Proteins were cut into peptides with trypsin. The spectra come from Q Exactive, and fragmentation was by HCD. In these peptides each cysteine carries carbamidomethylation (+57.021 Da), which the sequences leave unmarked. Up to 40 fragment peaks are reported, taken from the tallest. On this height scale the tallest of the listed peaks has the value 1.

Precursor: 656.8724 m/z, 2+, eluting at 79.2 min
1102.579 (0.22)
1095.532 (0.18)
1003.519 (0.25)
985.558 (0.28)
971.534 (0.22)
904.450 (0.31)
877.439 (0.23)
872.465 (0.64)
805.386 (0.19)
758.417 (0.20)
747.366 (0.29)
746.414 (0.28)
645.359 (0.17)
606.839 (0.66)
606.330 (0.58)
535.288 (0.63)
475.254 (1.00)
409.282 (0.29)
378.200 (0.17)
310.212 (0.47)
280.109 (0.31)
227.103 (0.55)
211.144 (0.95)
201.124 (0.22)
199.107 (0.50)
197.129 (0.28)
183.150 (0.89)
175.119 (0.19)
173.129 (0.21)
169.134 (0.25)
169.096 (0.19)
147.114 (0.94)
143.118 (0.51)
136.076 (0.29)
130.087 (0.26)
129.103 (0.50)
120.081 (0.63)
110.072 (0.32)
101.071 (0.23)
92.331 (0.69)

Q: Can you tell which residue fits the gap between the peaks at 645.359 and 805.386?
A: A residue mass of 160.031, that of cysteine (C) with carbamidomethylation, matches the observed gap of 160.027.

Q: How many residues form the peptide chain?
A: It contains 13 residues.

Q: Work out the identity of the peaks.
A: y1 147.114; y4 378.200; y5 475.254; y7 645.359; y8 805.386; y9 904.450; y10 1003.519; y11 1102.579; b2 211.144; b3 310.212; b4 409.282; y1-18 129.103; y1-17 130.087; a2 183.150

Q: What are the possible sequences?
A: PLVVVCGLPSSGK
Probability: 99%

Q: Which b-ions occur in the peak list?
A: b2, b3 and b4.

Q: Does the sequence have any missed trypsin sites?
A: No, none.

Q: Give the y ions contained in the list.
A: y1, y4, y5, y7, y8, y9, y10 and y11.

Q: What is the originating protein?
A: Protein KTI12 homolog (Kti12, Q9D1R2), residues 2 to 14.